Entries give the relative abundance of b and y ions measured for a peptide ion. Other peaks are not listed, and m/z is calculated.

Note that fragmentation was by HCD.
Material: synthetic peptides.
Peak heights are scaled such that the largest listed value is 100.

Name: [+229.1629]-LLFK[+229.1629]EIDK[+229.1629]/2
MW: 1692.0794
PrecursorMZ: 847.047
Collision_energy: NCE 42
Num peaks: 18
343.254 81 b1
376.276 100 y1
456.338 43 b2
491.303 16 y2
545.357 5 b5 2+
545.847 5 y5 2+
603.407 22 b3
604.387 16 y3
659.413 6 b7 2+
675.924 5 y7 2+
733.429 15 y4
960.665 13 b4
1089.707 19 b5
1090.687 13 y5
1202.791 3 b6
1237.756 6 y6
1317.818 13 b7
1350.840 5 y7

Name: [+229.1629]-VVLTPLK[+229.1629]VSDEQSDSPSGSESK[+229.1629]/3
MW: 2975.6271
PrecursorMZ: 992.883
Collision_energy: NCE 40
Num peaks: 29
329.239 100 b1
376.276 41 y1
428.307 83 b2
463.308 45 y2
541.391 60 b3
592.350 11 y3
605.420 25 b7 2+
642.439 51 b4
654.955 6 b8 2+
679.382 14 y4
698.471 4 b9 2+
736.404 21 y5
755.984 36 b10 2+
820.505 8 b11 2+
823.436 18 y6
852.576 8 b6
884.535 6 b12 2+
920.489 60 y7
985.564 18 b14 2+
1007.521 68 y8
1029.080 4 b15 2+
1063.037 4 y16 2+
1122.548 10 y9
1168.105 15 y18 2+
1209.580 15 y10
1209.833 4 b7
1337.638 6 y11
1466.681 11 y12
1668.740 6 y14

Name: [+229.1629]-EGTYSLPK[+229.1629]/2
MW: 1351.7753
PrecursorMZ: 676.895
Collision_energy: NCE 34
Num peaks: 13
359.213 21 b1
376.276 7 y1
416.234 8 b2
473.328 100 y2
517.282 16 b3
586.413 11 y3
673.445 20 y4
680.345 16 b4
767.377 35 b5
836.508 12 y5
880.461 43 b6
937.556 5 y6
994.577 17 y7

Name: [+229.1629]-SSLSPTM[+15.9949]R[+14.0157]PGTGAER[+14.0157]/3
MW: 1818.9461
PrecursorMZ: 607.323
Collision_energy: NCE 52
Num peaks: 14
189.135 100 y1
317.202 30 b1
318.177 3 y2
351.182 9 y7 2+
389.214 2 y3
404.234 66 b2
436.241 4 y8 2+
446.236 24 y4
517.318 50 b3
547.283 9 y5
560.282 2 y10 2+
604.350 50 b4
701.358 52 y7
802.451 5 b6

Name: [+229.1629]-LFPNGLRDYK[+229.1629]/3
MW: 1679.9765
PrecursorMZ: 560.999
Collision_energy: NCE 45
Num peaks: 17
343.254 93 b1
376.276 46 y1
405.737 2 y4 2+
490.323 100 b2
490.790 3 y6 2+
514.316 3 b7 2+
539.339 50 y2
571.830 6 b8 2+
596.338 14 y8 2+
654.366 30 y3
669.872 10 y9 2+
701.418 12 b4
758.440 20 b5
871.524 5 b6
1094.616 4 y7
1191.668 9 y8
1338.737 2 y9

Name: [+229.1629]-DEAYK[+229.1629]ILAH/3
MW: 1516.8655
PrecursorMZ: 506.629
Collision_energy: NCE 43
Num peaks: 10
156.077 66 y1
227.114 11 y2
340.198 2 y3
345.197 9 b1
474.240 17 b2
533.303 100 b5 2+
545.277 29 b3
589.845 29 b6 2+
646.387 10 b7 2+
708.340 14 b4

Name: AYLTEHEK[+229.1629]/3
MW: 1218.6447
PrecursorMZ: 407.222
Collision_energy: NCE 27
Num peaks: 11
235.108 14 b2
321.692 41 y3 2+
376.276 14 y1
386.214 13 y4 2+
436.737 42 y5 2+
493.279 100 y6 2+
505.318 18 y2
574.811 23 y7 2+
642.377 9 y3
771.420 3 y4
872.468 2 y5

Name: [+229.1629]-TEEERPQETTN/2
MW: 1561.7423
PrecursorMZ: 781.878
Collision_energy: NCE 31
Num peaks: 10
589.303 67 b3
614.804 33 b8 2+
665.328 33 b9 2+
689.310 67 y6
715.852 100 b10 2+
718.346 33 b4
845.411 33 y7
874.447 33 b5
974.454 67 y8
1232.539 33 y10

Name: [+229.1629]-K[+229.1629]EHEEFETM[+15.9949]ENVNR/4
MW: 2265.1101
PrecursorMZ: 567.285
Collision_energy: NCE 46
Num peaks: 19
175.119 49 y1
285.181 6 b3 3+
289.162 18 y2
294.218 4 b1 2+
328.196 7 b4 3+
358.739 50 b2 2+
371.210 18 b5 3+
388.230 17 y3
420.233 3 b6 3+
427.268 87 b3 2+
491.790 79 b4 2+
502.273 27 y4
556.311 100 b5 2+
587.428 6 b1
629.845 14 b6 2+
631.316 28 y5
694.367 13 b7 2+
716.471 7 b2
778.351 4 y6

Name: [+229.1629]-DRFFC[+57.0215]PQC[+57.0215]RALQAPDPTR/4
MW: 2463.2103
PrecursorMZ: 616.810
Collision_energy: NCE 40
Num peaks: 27
175.119 39 y1
251.153 6 b2 2+
276.167 2 y2
293.153 2 y5 2+
324.687 1 b3 2+
345.197 6 b1
373.219 100 y3
398.221 2 b4 2+
478.237 8 b5 2+
488.246 2 y4
499.574 4 b9 3+
523.253 2 b10 3+
526.763 1 b6 2+
560.948 2 b11 3+
585.299 6 y5
590.792 8 b7 2+
603.634 9 b12 3+
627.313 4 b13 3+
656.336 3 y6
670.807 2 b8 2+
698.007 15 b15 3+
748.858 1 b9 2+
755.383 2 y13 2+
784.395 2 y7
840.919 2 b11 2+
904.948 2 b12 2+
1046.506 1 b15 2+

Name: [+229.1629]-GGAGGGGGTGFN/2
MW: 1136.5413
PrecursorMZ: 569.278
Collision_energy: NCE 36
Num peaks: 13
133.061 84 y1
280.129 19 y2
287.192 4 b1
344.213 5 b2
415.250 14 b3
472.272 14 b4
529.293 28 b5
586.315 42 b6
643.336 31 b7
700.358 48 b8
801.405 39 b9
858.427 100 b10
1005.495 5 b11

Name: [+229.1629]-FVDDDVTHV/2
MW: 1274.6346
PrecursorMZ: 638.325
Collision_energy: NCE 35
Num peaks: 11
118.086 3 y1
255.145 79 y2
356.193 22 y3
455.261 6 y4
476.307 7 b2
579.785 7 b8 2+
591.334 24 b3
706.361 20 b4
821.388 100 b5
920.456 41 b6
1021.504 45 b7